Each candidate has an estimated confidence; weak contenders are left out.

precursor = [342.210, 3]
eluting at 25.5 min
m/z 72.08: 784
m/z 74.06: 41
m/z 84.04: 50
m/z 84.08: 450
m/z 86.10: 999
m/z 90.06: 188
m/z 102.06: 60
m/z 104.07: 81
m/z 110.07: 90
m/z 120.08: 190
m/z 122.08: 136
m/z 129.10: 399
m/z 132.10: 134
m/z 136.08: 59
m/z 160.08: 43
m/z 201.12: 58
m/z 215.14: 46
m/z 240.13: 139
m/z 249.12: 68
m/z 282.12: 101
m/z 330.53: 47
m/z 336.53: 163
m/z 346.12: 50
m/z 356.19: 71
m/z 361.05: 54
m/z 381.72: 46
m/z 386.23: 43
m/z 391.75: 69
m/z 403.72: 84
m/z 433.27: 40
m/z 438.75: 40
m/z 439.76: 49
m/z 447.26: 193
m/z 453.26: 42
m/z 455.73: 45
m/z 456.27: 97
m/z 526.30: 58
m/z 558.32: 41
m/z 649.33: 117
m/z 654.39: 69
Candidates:
  KELGIKHSL, probability 90%
PTMs: none | Calculated mass: 1023.6077 Da | Share of listed intensity explained: 46% | From protein: Liprin-beta-1 (PPFIBP1, Q86W92) | Position in protein: 688-696 | Neutral mass: 1023.608 Da
Peaks accounted for:
86.10  imm L/I
84.08  imm K-NH3
447.26  b8++
336.53  prec-NH3+++
240.13  b2-H2O
132.10  y1
110.07  imm H
356.19  y3
654.39  y6
102.06  imm E
201.12  y2-H2O
84.04  imm E-H2O
439.76  y8-H2O++
438.75  b8-NH3++

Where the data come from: This one is from Homo sapiens. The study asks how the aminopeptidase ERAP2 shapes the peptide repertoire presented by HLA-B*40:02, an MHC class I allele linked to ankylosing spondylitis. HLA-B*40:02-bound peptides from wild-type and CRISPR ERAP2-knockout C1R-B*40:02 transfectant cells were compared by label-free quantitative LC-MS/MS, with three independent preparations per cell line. Experimental condition: strain: HMy2.C1R transfected with HLA-B*40:02; material: B lymphoblastoid cells; extract: HLA class I-bound peptides (W6/32 immunoaffinity, acid elution). Protease digestion: not performed. Fragment spectra were generated by HCD and measured on Q Exactive.